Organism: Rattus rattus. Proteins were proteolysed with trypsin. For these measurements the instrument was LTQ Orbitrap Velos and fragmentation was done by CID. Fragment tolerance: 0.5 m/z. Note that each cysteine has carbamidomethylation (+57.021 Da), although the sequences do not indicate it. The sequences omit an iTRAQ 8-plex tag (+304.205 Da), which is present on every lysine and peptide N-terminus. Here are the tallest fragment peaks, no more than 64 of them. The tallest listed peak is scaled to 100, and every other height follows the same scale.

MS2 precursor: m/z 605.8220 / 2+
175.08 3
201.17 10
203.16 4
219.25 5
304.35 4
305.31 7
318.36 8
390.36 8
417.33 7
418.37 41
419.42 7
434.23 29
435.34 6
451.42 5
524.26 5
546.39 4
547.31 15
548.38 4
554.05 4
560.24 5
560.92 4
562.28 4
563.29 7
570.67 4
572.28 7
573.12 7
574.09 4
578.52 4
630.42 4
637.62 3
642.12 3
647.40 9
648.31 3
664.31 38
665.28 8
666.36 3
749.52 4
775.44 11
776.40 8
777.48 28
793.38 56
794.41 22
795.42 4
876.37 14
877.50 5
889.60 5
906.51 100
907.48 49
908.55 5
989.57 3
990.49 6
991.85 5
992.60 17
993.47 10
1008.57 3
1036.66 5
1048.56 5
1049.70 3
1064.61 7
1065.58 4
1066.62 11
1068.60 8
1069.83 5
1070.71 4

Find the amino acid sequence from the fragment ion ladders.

Precursor (2+) at m/z 605.8220: neutral mass 1209.629 Da.

In the y series, reading runs from the C-terminus and begins at water plus a proton (19.018):
y1 175.08: +156.06 = R
y3 434.23: +259.15 = tentatively C(+57.02) + V, or M + Q, order unknown
y4 563.29: +129.06 = E
y5 664.31: +101.02 = T
y6 793.38: +129.07 = E
The last y ion falls 417.26 short of MH+, which corresponds to L/I with the terminal +304.21

Start at 1.007 (a proton) and follow the b series from the N-terminus:
b1 418.37: +417.36 = L/I with the terminal +304.21
b2 547.31: +128.94 = E
b4 777.48: +230.17 = tentatively D + D, or E + T, or M + V, order unknown
b5 876.37: +98.89 = V
b6 1036.66: +160.29 = C(+57.02)
Last b ion to MH+ minus water: 155.97 = R

Result: IETEVCR, 1209.633 Da (calculated). The mass differences alone cannot distinguish L from I.

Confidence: 0.98
Peaks accounted for: 175.08 (y1) | 434.23 (y3) | 563.29 (y4) | 664.31 (y5) | 793.38 (y6) | 418.37 (b1) | 547.31 (b2) | 777.48 (b4) | 876.37 (b5) | 1036.66 (b6) | 775.44 (y6-H2O) | 630.42 (b3-H2O) | 390.36 (a1) | 1008.57 (a6) | 419.42 (b1 M+1) | 435.34 (y3 M+1) | 548.38 (b2 M+1) | 665.28 (y5 M+1) | 794.41 (y6 M+1) | 877.50 (b5 M+1)